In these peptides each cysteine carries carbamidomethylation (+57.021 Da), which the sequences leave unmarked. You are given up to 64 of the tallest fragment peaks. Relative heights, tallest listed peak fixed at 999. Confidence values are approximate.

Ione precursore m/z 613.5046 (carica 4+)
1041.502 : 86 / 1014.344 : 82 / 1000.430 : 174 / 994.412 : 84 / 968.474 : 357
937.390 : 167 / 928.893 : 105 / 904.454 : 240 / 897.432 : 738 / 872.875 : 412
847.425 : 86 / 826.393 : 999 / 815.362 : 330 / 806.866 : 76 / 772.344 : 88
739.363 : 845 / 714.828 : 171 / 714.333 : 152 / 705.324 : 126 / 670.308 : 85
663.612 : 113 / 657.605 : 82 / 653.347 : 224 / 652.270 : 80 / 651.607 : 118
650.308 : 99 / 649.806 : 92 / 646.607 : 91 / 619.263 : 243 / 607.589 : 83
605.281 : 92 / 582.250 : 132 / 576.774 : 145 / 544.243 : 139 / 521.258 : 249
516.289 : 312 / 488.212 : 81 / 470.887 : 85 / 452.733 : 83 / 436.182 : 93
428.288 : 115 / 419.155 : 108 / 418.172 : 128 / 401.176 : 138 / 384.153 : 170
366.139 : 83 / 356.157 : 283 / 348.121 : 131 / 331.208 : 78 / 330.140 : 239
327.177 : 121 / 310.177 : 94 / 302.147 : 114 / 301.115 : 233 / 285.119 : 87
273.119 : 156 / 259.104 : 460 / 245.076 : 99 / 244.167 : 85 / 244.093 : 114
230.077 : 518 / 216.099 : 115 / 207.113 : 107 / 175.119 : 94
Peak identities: {"y1": 175.119, "y3": 331.208, "y5": 516.289, "y6": 653.347, "y6²⁺": 327.177, "y8": 847.425, "y9": 904.454, "y9²⁺": 452.733, "y10": 1041.502, "y10²⁺": 521.258, "y12²⁺": 649.806, "y13²⁺": 714.333, "y15²⁺": 815.362, "y16²⁺": 872.875, "y16³⁺": 582.250, "y17²⁺": 937.390, "y18²⁺": 994.412, "b3": 230.077, "b4": 301.115, "y11-NH3²⁺": 576.774, "y13-H2O²⁺": 705.324, "y17-NH3²⁺": 928.893, "a4": 273.119, "int. GDA": 244.093, "y12²⁺ M+1": 650.308}
Match: GGDAYNEDSDEEQHGGHHGQGVR (prob. 0.99)
Modifications: none
Calculated mass: 2449.9868 Da
Matched intensity: 37%
Backbone bonds with an ion: 15 of 22
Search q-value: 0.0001
Order taken from the database: G1-D3, S9-D10, E12-Q13, G16-H17, G19-Q20, G21-V22
Looks chimeric with: SGNAASPSSSAYK/2 at m/z 613.79, with b3 259.104, y2 310.177, b4 330.140, b5 401.176, b6 488.212, y7 739.363, y8 826.393, y9 897.432, y10 968.474

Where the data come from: Enzyme used for proteolysis: trypsin. Fragmentation technique: HCD.